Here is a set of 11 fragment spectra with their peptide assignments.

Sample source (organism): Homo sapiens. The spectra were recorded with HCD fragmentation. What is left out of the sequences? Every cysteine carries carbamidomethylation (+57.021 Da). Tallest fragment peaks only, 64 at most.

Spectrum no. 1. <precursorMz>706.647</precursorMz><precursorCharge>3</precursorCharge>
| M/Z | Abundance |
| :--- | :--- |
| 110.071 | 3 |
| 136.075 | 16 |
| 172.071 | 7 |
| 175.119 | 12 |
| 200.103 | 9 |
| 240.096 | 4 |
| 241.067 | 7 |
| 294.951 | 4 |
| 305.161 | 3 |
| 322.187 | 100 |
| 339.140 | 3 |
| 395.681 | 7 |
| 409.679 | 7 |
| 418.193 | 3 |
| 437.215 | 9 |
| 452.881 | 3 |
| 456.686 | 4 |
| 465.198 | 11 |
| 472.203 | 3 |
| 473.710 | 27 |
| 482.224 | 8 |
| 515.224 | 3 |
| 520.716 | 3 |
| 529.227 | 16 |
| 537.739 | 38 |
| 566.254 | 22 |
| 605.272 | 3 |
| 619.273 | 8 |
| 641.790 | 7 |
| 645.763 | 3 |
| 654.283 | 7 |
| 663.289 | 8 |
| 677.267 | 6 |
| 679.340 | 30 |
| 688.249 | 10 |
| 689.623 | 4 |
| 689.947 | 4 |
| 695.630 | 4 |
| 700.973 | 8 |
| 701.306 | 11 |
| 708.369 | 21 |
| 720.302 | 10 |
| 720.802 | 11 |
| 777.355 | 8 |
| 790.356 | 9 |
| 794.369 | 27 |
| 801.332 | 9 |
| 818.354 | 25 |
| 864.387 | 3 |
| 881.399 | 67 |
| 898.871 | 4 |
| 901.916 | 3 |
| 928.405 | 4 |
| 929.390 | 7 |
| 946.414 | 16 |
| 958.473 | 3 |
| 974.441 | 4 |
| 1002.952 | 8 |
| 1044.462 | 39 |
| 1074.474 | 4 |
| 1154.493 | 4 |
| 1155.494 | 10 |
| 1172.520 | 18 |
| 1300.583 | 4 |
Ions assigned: y1 175.119, y2 322.187, y3 437.215, y4 566.254, y5 679.340, y6 794.369, y7 881.399, y8 1044.462, y9 1172.520, y10 1300.583, y14++ 901.916, b2 172.071, b8 818.354, b8++ 409.679, b9 946.414, b9++ 473.710, b10 1074.474, b10++ 537.739, b11++ 619.273, b13++ 720.302, b16++ 898.871, y2-NH3 305.161, y9-NH3 1155.494, y10-H2O++ 641.790, b7-NH3 688.249, b8-NH3 801.332, b9-H2O 928.405, b9-NH3 929.390, b9-NH3++ 465.198, b10-NH3++ 529.227, a8 790.356, precursor-NH3+++ 700.973, int(GGSH) 339.140, imm H 110.071, imm Y 136.075, precursor-NH3+++ isotope 701.306, b13++ isotope 720.802
Candidate: NGGSHDHIQQYSDIEDFR
Match confidence: very high
Elemental formula: C89H128N28O33 | Monoisotopic mass: 2116.9199 Da | Cleavages seen: 12 of 17 | Measured neutral mass: 2116.919 Da

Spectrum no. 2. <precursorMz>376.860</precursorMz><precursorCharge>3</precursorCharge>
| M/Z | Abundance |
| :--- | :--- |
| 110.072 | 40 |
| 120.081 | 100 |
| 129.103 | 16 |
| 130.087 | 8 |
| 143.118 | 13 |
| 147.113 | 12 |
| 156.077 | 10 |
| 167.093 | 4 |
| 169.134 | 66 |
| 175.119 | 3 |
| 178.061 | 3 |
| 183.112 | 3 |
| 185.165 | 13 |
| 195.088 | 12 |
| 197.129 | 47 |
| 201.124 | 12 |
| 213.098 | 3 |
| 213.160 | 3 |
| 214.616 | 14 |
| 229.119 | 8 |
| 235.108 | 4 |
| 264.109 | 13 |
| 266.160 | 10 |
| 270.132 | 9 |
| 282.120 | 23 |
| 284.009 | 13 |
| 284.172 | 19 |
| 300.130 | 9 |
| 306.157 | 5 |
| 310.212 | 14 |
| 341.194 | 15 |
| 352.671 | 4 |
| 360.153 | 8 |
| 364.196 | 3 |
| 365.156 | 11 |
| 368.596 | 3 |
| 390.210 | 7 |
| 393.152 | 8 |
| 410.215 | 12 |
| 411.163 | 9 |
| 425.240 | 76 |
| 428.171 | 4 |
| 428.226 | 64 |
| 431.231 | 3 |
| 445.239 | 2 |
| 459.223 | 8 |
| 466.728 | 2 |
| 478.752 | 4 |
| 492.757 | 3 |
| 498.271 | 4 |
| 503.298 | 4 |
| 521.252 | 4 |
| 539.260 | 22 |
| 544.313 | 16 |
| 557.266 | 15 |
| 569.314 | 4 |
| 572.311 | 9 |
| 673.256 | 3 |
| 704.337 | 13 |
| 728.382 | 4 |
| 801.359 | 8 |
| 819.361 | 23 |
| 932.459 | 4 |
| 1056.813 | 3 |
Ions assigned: y1 147.113, y2 284.172, y3 341.194, y4 428.226, y4++ 214.616, y5 557.266, y6 704.337, y6++ 352.671, y7 819.361, y8++ 466.728, b2 197.129, b3 310.212, b4 425.240, b5 572.311, y1-H2O 129.103, y1-NH3 130.087, y2-H2O 266.160, y4-H2O 410.215, y5-H2O 539.260, y5-H2O++ 270.132, y7-H2O 801.359, a2 169.134, a5 544.313, int(GH-CO) 167.093, int(VL-CO) 185.165, int(GH) 195.088, int(LD-CO) 201.124, int(VL) 213.160, int(LD) 229.119, int(SGH-H2O) 264.109, int(SGH) 282.120, int(ESGH) 411.163, imm H 110.072, imm F 120.081
Candidate: PVLDFESGHK
Match confidence: very high
Elemental formula: C51H77N13O16 | Monoisotopic mass: 1127.5611 Da | Cleavages seen: 8 of 9 | Measured neutral mass: 1127.558 Da

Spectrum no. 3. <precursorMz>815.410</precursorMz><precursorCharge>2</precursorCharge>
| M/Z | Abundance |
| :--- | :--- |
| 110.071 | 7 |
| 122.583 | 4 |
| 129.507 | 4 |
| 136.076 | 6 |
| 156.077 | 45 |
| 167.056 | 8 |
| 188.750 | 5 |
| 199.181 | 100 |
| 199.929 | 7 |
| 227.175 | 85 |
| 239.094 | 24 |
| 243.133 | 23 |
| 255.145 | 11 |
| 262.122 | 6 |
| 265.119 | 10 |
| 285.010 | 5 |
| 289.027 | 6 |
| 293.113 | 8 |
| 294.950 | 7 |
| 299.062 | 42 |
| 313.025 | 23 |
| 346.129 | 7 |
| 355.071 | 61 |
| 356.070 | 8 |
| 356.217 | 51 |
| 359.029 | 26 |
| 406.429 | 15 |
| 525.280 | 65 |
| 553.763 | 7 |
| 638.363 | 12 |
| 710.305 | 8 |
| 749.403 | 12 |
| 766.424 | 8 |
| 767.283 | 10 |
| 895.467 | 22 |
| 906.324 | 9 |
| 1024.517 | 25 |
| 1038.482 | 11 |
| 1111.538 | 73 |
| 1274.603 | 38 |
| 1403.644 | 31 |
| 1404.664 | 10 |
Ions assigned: y1 156.077, y2 255.145, y5 525.280, y6 638.363, y7 766.424, y8 895.467, y9 1024.517, y10 1111.538, y11 1274.603, y12 1403.644, b2 227.175, b3 356.217, y7-NH3 749.403, a2 199.181, int(LE) 243.133, int(EY-CO) 265.119, int(EY) 293.113, imm H 110.071, imm Y 136.076
Candidate: ILEYSEEQLGNVVH
Match confidence: very high
Elemental formula: C72H112N18O25 | Monoisotopic mass: 1628.8046 Da | Cleavages seen: 10 of 13 | Measured neutral mass: 1628.805 Da

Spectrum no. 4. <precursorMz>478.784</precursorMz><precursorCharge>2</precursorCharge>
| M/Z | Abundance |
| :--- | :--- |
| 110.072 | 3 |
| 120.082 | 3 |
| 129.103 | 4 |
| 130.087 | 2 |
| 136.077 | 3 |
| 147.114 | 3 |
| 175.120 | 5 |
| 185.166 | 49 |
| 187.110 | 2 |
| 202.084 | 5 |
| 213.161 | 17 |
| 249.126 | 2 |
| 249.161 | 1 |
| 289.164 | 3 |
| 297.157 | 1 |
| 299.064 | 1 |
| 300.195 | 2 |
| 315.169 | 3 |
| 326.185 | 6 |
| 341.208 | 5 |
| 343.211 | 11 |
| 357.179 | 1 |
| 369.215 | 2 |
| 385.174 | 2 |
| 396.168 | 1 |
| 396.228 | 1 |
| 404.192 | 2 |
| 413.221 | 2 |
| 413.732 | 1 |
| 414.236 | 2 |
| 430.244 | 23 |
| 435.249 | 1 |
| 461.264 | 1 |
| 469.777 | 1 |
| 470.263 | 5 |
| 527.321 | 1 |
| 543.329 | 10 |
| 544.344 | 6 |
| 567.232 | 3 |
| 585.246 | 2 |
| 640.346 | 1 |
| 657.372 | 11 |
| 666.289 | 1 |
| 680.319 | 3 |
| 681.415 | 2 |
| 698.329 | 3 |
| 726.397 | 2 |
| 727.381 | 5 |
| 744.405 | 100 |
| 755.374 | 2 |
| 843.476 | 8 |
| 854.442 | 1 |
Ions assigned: y1 175.120, y3 343.211, y4 430.244, y5 543.329, y6 657.372, y7 744.405, y8 843.476, b2 213.161, b3 300.195, b4 414.236, b5 527.321, y3-NH3 326.185, y4-NH3 413.221, y6-NH3 640.346, y7-H2O 726.397, y7-NH3 727.381, y8-NH3++ 413.732, b4-H2O 396.228, a2 185.166, precursor-H2O++ 469.777, int(VS) 187.110, int(SN) 202.084, int(SNL-H2O) 297.157, int(SNL) 315.169, int(LSPA) 369.215
Candidate: LVSNLSPAR
Match confidence: very high
Elemental formula: C41H73N13O13 | Monoisotopic mass: 955.5451 Da | Cleavages seen: 7 of 8 | Measured neutral mass: 955.553 Da

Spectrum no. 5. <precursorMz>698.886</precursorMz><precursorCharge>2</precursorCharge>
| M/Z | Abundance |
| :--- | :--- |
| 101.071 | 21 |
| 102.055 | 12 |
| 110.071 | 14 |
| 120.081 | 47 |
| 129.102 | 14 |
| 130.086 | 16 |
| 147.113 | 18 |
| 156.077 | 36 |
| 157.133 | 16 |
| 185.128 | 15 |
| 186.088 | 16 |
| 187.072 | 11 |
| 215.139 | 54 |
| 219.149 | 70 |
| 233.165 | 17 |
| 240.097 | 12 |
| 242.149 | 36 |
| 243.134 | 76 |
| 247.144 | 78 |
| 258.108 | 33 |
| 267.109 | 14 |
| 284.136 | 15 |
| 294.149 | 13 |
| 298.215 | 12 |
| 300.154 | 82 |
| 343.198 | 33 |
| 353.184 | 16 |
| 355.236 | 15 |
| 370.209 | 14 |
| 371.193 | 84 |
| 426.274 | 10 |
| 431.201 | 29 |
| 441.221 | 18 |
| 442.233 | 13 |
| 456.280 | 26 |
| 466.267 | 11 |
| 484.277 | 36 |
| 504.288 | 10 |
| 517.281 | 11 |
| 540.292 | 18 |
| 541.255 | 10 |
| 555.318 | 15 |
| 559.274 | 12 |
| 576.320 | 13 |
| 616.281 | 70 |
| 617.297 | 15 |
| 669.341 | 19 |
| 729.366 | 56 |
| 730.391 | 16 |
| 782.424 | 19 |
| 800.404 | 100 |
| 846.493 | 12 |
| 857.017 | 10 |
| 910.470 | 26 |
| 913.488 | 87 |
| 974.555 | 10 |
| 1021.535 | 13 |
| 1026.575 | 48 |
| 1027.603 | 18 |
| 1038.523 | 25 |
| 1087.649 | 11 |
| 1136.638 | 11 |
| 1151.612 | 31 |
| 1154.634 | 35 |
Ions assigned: y1 156.077, y2 284.136, y3 431.201, y5 616.281, y6 729.366, y7 800.404, y8 913.488, y9 1026.575, y11 1154.634, b2 243.134, b3 300.154, b4 371.193, b5 484.277, y2-NH3 267.109, y4-H2O 541.255, b4-H2O 353.184, b5-H2O 466.267, a2 215.139, a4 343.198, a5 456.280, int(AL-CO) 157.133, int(AL) 185.128, int(GQ) 186.088, int(EG) 187.072, int(EGA-H2O) 240.097, int(GAL) 242.149, int(EGA) 258.108, int(ALL) 298.215, int(GALL) 355.236, int(ALGQ) 370.209, imm Q 101.071, imm E 102.055, imm H 110.071, imm F 120.081
Candidate: LEGALLALGQFQH
Match confidence: very high
Elemental formula: C64H101N17O18 | Monoisotopic mass: 1395.7510 Da | Cleavages seen: 10 of 12 | Measured neutral mass: 1395.757 Da

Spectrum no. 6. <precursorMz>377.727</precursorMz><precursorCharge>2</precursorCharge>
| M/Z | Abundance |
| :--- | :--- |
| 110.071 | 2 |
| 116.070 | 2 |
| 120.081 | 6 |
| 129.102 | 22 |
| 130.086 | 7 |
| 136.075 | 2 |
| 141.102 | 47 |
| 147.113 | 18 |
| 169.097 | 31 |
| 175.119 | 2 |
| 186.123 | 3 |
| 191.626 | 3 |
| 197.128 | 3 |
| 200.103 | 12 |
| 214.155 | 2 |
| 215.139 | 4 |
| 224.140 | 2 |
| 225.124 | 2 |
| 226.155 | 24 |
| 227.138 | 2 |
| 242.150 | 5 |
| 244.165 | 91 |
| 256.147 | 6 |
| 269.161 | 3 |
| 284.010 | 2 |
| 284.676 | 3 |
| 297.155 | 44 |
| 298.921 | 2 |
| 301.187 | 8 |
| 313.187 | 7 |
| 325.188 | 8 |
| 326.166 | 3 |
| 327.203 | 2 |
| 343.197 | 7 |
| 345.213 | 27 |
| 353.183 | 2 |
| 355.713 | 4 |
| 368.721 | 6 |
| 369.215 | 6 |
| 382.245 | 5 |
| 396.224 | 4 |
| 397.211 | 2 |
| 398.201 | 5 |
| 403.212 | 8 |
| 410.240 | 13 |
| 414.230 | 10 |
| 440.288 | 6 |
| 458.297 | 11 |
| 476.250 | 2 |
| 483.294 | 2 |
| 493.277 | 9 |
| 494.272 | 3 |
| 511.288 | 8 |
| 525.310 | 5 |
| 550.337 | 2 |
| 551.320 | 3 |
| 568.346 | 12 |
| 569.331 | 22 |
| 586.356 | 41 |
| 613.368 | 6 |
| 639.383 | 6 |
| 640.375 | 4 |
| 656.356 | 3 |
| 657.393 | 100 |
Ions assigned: y1 147.113, y2 244.165, y3 345.213, y4 458.297, y5 586.356, y6 657.393, b2 169.097, b3 297.155, b4 410.240, b5 511.288, y1-H2O 129.102, y1-NH3 130.086, y2-H2O 226.155, y2-NH3 227.138, y3-H2O 327.203, y4-H2O 440.288, y5-H2O 568.346, y5-NH3 569.331, y5-H2O++ 284.676, y6-H2O 639.383, b5-H2O 493.277, a2 141.102, a3 269.161, a4 382.245, a5 483.294, precursor-H2O++ 368.721, precursor-NH3++ 369.215, int(IT-H2O) 197.128, int(AQ) 200.103, int(QI-CO) 214.155, int(IT) 215.139, int(QI) 242.150, int(AQI) 313.187, int(QIT-H2O) 325.188, int(QIT) 343.197
Candidate: PAQITPK
Match confidence: very high
Elemental formula: C34H59N9O10 | Monoisotopic mass: 753.4385 Da | Cleavages seen: 6 of 6 | Measured neutral mass: 753.439 Da

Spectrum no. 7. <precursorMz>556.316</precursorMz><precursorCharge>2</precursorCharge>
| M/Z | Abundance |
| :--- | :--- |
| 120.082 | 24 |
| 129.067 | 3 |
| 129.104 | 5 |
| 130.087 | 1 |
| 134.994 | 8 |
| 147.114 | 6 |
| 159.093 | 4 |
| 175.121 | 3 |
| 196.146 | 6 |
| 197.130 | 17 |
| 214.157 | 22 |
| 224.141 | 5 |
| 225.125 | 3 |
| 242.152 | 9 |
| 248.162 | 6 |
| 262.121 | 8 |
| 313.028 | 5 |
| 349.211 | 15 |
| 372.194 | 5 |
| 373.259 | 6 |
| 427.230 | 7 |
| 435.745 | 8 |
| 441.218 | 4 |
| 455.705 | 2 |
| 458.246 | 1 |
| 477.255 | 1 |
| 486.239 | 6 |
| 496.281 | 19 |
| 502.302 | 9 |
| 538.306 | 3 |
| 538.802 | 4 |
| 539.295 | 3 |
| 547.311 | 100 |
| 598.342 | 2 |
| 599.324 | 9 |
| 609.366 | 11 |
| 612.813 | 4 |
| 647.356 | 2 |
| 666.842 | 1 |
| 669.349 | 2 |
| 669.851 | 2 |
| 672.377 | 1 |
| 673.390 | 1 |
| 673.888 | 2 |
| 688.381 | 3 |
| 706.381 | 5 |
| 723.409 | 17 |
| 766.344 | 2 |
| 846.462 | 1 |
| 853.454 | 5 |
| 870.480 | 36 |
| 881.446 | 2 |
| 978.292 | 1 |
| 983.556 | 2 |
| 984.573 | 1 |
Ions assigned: y1 147.114, y2 248.162, y3 349.211, y4 496.281, y5 609.366, y6 723.409, y7 870.480, y7++ 435.745, y8 983.556, b2 242.152, y1-H2O 129.104, y1-NH3 130.087, y6-NH3 706.381, y7-NH3 853.454, y7-NH3++ 427.230, b2-H2O 224.141, b2-NH3 225.125, b3-NH3 372.194, b4-NH3 486.239, b5-H2O 598.342, b5-NH3 599.324, b7-H2O 846.462, a2 214.157, precursor-H2O++ 547.311, int(FN) 262.121, imm F 120.082
Candidate: QIFNLFTTK
Match confidence: very high
Elemental formula: C53H82N12O14 | Monoisotopic mass: 1110.6073 Da | Cleavages seen: 8 of 8 | Measured neutral mass: 1110.617 Da

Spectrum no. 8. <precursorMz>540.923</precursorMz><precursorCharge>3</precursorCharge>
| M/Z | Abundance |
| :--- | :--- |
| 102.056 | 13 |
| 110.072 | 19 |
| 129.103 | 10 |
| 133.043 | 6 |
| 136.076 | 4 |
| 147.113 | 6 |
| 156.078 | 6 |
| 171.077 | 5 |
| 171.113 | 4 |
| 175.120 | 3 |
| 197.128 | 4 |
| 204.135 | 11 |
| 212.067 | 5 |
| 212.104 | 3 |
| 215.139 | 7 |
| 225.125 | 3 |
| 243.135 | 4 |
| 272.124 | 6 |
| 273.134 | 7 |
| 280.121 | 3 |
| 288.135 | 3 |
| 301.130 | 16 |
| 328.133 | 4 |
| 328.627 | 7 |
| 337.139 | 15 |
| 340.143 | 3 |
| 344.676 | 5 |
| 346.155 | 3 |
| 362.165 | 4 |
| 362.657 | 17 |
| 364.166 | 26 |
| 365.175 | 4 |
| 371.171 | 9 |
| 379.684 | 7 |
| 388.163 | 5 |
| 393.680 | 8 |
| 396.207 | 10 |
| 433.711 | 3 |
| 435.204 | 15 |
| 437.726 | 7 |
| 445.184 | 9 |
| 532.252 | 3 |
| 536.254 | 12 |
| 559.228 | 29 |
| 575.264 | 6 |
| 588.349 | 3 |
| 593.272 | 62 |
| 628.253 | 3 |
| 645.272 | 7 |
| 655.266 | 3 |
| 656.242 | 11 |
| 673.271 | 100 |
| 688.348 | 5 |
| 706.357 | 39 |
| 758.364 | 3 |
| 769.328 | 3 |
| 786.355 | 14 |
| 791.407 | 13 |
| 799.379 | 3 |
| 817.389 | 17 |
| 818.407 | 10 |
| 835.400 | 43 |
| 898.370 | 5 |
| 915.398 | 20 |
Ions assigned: y1 147.113, y2 204.135, y3 364.166, y4 435.204, y5 536.254, y6 593.272, y7 706.357, y8 835.400, b2 301.130, b3 388.163, b4 445.184, b5 559.228, b5++ 280.121, b6 673.271, b6++ 337.139, b7 786.355, b7++ 393.680, b8 915.398, y1-H2O 129.103, y3-H2O 346.155, y6-H2O 575.264, y6-H2O++ 288.135, y7-H2O 688.348, y7-H2O++ 344.676, y8-H2O 817.389, b6-H2O 655.266, b6-NH3 656.242, b6-H2O++ 328.133, b6-NH3++ 328.627, b7-NH3 769.328, b8-NH3 898.370, a2 273.134, a6 645.272, a7 758.364, int(LG) 171.113, int(IE-CO) 215.139, int(IE-H2O) 225.125, int(IE) 243.135, imm E 102.056, imm H 110.072, imm C(cam) 133.043, imm Y 136.076
Candidate: HYSGNNIELGTACGK
Match confidence: very high
Elemental formula: C67H105N21O24S | Monoisotopic mass: 1619.7362 Da | Cleavages seen: 13 of 14 | Measured neutral mass: 1619.747 Da

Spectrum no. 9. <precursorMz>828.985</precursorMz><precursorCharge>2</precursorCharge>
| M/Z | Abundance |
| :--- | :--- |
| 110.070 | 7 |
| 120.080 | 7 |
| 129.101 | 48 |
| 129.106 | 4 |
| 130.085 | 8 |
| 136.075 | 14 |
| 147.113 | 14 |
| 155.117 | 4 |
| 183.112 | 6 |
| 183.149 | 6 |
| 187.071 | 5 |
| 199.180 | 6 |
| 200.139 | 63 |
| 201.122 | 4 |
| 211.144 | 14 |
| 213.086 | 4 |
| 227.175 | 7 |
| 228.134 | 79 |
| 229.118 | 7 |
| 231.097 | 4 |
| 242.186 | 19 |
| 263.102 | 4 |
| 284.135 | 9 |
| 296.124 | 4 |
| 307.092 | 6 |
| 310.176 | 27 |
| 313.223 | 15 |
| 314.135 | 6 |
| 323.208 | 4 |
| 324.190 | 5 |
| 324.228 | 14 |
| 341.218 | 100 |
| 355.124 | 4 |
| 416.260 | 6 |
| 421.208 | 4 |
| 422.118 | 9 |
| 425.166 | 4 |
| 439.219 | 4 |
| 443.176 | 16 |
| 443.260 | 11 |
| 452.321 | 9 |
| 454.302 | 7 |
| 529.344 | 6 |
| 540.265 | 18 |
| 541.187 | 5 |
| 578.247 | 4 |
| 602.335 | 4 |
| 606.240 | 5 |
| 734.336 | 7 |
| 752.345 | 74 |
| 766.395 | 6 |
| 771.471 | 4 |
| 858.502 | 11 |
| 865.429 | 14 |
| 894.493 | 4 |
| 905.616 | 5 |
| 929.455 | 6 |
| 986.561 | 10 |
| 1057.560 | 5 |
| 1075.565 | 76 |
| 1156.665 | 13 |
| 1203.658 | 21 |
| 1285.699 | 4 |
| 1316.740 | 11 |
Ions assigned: y1 147.113, y2 310.176, y3 439.219, y4 540.265, y6 752.345, y7 865.429, y9 1075.565, y10 1203.658, y10++ 602.335, y11 1316.740, b2 228.134, b3 341.218, b4 454.302, b8 905.616, y1-H2O 129.101, y1-NH3 130.085, y3-H2O 421.208, y6-H2O 734.336, y9-H2O 1057.560, b3-H2O 323.208, b3-NH3 324.190, a2 200.139, a3 313.223, int(PL-CO) 183.149, int(LL-CO) 199.180, int(PL) 211.144, int(PD) 213.086, int(LL) 227.175, int(TE) 231.097, int(LK) 242.186, int(PDT-H2O) 296.124, int(PDT) 314.135, int(PLL) 324.228, int(PDTE) 443.176, int(LLKP) 452.321, int(PDTEY) 606.240, imm Y 136.075
Candidate: NLLLKPLLPDTEYK
Match confidence: very high
Elemental formula: C78H129N17O22 | Monoisotopic mass: 1655.9498 Da | Cleavages seen: 10 of 13 | Measured neutral mass: 1655.955 Da

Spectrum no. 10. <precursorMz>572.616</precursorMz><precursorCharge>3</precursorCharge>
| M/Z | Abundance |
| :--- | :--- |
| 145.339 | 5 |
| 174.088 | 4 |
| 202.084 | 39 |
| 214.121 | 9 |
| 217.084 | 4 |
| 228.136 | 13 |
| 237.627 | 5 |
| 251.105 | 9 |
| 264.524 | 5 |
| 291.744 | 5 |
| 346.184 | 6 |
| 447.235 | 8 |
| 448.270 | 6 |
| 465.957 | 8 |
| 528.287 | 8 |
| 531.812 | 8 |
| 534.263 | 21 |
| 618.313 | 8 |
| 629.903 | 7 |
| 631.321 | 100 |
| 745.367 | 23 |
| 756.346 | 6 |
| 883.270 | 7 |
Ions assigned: y3 346.184, y4 447.235, y5 534.263, y6 631.321, y7 745.367, b2 202.084, b5 528.287, a2 174.088, int(NV) 214.121, int(SE) 217.084, int(NI) 228.136
Candidate: SNINVNSELNPSTGNR
Match confidence: high
Elemental formula: C68H114N24O28 | Monoisotopic mass: 1714.8234 Da | Cleavages seen: 7 of 15 | Measured neutral mass: 1714.826 Da

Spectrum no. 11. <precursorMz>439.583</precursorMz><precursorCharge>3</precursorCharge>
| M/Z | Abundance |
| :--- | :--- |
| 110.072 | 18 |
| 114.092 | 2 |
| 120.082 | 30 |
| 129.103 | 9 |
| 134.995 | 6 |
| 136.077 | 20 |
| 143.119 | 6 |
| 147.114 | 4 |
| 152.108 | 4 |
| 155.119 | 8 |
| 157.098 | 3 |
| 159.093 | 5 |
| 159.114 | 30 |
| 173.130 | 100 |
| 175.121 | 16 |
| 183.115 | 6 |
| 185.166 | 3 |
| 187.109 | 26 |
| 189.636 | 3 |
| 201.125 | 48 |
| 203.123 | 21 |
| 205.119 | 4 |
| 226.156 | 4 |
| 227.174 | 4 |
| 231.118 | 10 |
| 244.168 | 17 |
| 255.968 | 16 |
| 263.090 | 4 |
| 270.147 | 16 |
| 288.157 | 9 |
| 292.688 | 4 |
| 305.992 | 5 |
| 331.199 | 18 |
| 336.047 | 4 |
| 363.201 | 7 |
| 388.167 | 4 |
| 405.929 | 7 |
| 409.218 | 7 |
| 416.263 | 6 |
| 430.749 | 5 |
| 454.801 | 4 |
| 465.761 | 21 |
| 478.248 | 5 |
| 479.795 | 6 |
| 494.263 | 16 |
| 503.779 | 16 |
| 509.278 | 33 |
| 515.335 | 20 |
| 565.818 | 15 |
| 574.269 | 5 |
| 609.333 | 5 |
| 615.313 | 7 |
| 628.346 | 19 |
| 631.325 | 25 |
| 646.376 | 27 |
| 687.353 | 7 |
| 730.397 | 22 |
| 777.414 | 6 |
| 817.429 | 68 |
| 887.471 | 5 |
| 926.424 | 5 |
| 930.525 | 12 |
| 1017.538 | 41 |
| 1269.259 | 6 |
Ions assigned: y1 147.114, y2 244.168, y3 331.199, y4 494.263, y5 631.325, y6 730.397, y7 817.429, y7++ 409.218, y8 930.525, y8++ 465.761, y9 1017.538, y9++ 509.278, y10++ 565.818, y11++ 609.333, b2 187.109, y1-H2O 129.103, y2-H2O 226.156, y3-H2O++ 157.098, a2 159.114, int(SL-CO) 173.130, int(SL-H2O) 183.115, int(SL) 201.125, int(SLS-H2O) 270.147, int(SLS) 288.157, int(HYS) 388.167, imm H 110.072, imm Y 136.077
Candidate: VSLSLSVHYSPK
Match confidence: very high
Elemental formula: C60H97N15O18 | Monoisotopic mass: 1315.7136 Da | Cleavages seen: 11 of 11 | Measured neutral mass: 1315.727 Da